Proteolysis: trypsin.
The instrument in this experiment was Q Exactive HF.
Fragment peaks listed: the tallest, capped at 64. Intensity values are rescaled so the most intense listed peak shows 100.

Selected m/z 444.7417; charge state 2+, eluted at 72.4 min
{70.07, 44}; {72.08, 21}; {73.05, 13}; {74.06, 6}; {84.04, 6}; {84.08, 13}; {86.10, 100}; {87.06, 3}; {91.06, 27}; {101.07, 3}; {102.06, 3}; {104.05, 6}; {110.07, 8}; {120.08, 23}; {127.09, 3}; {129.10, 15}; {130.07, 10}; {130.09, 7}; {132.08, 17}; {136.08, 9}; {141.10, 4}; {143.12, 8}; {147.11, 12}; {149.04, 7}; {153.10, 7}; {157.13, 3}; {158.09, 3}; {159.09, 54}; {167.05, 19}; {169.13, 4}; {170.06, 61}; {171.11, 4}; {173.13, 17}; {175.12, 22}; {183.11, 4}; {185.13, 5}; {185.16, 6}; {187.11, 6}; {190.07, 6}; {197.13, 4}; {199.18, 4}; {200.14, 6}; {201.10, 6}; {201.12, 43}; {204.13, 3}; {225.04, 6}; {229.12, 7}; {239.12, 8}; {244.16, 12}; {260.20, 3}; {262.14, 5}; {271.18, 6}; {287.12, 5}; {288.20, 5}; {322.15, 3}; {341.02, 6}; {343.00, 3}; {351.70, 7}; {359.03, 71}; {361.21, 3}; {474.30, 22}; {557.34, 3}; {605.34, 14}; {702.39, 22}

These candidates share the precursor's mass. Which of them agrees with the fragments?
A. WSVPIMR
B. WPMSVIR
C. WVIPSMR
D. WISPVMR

Pick B, WPMSVIR.

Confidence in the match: fairly high, 95%
What each peak is: y1 (175.12); y2 (288.20); y4 (474.30); y5 (605.34); y6 (702.39); y6 2+ (351.70); y1-NH3 (158.09); y2-NH3 (271.18); imm. P (70.07); imm. V (72.08); imm. L/I (86.10); imm. M (104.05); imm. W (159.09)